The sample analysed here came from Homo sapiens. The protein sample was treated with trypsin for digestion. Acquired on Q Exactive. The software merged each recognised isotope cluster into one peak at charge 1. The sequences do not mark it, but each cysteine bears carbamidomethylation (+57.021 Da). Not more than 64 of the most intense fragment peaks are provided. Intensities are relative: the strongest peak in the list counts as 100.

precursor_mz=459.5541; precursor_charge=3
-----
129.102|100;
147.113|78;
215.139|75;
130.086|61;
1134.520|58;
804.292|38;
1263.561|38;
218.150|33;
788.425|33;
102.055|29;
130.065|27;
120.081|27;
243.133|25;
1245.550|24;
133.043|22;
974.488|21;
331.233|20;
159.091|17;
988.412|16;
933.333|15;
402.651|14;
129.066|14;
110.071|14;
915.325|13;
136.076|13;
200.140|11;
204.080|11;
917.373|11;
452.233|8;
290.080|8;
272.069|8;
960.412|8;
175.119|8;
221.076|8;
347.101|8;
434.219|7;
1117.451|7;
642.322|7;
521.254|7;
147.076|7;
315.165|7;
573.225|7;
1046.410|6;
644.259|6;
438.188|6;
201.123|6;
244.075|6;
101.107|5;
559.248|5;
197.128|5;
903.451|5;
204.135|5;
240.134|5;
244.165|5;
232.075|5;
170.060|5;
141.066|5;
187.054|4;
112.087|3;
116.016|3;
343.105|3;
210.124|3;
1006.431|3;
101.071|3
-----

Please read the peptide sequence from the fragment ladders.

Precursor neutral mass is 1375.640 Da (m/z 459.5541, charge state 3+).

The y ladder begins at 19.018 (water plus a proton) and is read from the C-terminus:
y1 147.113: +128.095 = K
y2 218.150: +71.037 = A
y3 331.233: +113.083 = L/I
y? 788.425: +457.192 = a stretch that the mass alone does not identify
y? 903.451: +115.026 = D
y? 974.488: +71.037 = A
y? 1134.520: +160.032 = C(+57.02)
y? 1263.561: +129.041 = E
From the final y ion to the full peptide (MH+): 113.09 = L/I

The b ions, taken from the N-terminus, build up from a proton (1.007):
b2 243.133: +242.126 = a gap that fits E + L/I, or K + N (order open)
b? 1046.410: +803.277 = a stretch that the mass alone does not identify
What remains between the final b ion and the whole peptide (MH+, less water)? 312.23 = a stretch that the mass alone does not identify

That gives LECAD<gap 457.192>LAK; these steps do not settle the rest. Each L may be isoleucine.

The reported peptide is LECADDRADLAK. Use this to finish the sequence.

- DRAD: calculated 457.192, observed 457.192
The whole peptide comes to 1375.640 Da, against 1375.640 measured.

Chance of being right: 0.99
Fragment annotation: 147.11 y1; 218.15 y2; 331.23 y3; 788.43 y7; 903.45 y8; 452.23 y8++; 974.49 y9; 1134.52 y10; 1263.56 y11; 243.13 b2; 1046.41 b9; 129.10 y1-H2O; 130.09 y1-NH3; 200.14 y2-H2O; 201.12 y2-NH3; 559.25 y10-NH3++; 1245.55 y11-H2O; 215.14 a2; 204.08 internal CA-CO; 232.08 internal CA; 272.07 internal EC-H2O; 290.08 internal EC; 347.10 internal CAD; 101.11 K immonium; 102.06 E immonium; 112.09 R-NH3 immonium; 133.04 C(cam) immonium